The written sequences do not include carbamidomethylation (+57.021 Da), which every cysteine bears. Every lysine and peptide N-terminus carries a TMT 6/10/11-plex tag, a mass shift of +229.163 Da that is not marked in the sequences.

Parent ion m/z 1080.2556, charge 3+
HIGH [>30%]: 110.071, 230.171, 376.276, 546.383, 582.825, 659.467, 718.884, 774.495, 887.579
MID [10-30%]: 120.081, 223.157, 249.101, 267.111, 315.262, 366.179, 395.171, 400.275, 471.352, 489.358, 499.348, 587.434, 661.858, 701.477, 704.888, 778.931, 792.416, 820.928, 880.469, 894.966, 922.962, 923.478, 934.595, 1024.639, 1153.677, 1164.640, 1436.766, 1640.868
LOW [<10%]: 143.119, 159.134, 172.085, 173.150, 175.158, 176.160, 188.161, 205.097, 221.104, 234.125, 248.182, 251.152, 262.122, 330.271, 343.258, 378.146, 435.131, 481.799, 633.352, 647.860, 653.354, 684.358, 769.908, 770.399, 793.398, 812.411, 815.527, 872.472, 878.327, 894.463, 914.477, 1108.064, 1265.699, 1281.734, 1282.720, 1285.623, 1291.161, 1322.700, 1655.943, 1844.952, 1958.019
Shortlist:
1) KNNFSDTGNFGFGIQEHIDLGIK (99%)
Precursor mass error: +1.8 ppm
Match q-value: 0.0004
Taxon: Mus musculus
Stretches of unproven order: S5-D6
Assignments:
110.071	imm. H
120.081	imm. F
205.097	int FG
223.157	int HI-CO
230.171	cleaved tag
234.125	int NF-CO
249.101	int EH-H2O
251.152	int HI
262.122	int NF
267.111	int EH
366.179	int HID
376.276	y1
395.171	int QEH
471.352	y2-H2O
481.799	b4++
489.358	y2
546.383	y3
582.825	b6++
587.434	b1
633.352	b7++
653.354	b8-NH3++
659.467	y4
661.858	b8++
701.477	b2
718.884	b9++
774.495	y5
792.416	b10++
812.411	b11-NH3++
815.527	b3
820.928	b11++
887.579	y6
894.463	b12++
894.966	b12++ isotope
922.962	b13++
1024.639	y7
1108.064	b16++
1153.677	y8
1164.640	b6
1265.699	b7
1281.734	y9
1322.700	b8
1436.766	b9
1640.868	b11
1655.943	y13
1844.952	b13
1958.019	b14

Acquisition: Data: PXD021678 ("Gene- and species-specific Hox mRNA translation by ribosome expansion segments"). Source organism: Mus musculus. Experimental condition: strain: C3H/10T1/2; material: cell lysate; extract: 4xS1m aptamer RNA pulldown, RNase A eluate. Digestion was done with trypsin. The measurements used LTQ Orbitrap Elite as the mass spectrometer and HCD for fragmentation.